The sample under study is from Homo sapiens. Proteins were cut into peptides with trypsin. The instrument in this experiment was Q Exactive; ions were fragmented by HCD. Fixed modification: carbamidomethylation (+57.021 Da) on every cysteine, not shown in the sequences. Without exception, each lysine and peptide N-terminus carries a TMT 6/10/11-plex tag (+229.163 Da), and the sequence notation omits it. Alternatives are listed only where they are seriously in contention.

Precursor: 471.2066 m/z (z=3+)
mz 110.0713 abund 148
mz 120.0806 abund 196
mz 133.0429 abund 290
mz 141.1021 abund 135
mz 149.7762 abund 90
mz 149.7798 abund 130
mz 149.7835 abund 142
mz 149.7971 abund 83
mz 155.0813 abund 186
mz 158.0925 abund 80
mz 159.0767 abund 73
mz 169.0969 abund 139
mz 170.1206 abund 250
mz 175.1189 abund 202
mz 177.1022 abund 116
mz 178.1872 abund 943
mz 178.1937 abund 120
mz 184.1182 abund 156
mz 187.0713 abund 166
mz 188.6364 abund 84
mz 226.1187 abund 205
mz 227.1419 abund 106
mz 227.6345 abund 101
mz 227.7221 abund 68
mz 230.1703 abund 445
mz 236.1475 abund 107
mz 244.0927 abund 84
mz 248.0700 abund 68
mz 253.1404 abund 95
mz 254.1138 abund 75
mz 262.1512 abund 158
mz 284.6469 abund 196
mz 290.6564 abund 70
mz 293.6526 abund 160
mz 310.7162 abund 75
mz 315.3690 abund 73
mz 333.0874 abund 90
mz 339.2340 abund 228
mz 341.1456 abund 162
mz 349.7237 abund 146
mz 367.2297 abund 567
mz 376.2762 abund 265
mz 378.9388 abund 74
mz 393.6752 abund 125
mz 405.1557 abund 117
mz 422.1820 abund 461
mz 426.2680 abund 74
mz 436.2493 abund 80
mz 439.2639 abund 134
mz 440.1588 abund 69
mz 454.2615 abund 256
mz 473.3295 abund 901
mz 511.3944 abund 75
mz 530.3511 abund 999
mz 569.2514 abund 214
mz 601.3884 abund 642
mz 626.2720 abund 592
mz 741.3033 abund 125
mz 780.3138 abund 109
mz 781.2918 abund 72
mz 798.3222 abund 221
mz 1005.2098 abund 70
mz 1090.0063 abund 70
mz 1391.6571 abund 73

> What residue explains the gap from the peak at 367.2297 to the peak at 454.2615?
The distance between the peaks is 87.0318, which fits the residue mass of serine (S), 87.0320.

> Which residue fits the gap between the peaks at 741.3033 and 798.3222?
Taking the difference yields 57.0189, in agreement with glycine (G), residue mass 57.0215.

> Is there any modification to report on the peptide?
No modification to report.

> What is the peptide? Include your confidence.
HSCGDGFCSR (prob. 0.99)

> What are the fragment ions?
y1 = 175.1189, y2 = 262.1512, y3 = 422.1820, y4 = 569.2514, y5 = 626.2720, y6 = 741.3033, y7 = 798.3222, b1 = 367.2297, b1²⁺ = 184.1182, b2 = 454.2615, b2²⁺ = 227.6345, b5²⁺ = 393.6752, y1-NH3 = 158.0925, y3-NH3 = 405.1557, y7-H2O = 780.3138, y7-NH3 = 781.2918, b2-H2O = 436.2493, a1 = 339.2340, a2 = 426.2680, int CGD = 333.0874, immonium H = 110.0713, immonium F = 120.0806, immonium C(cam) = 133.0429, tag ion = 230.1703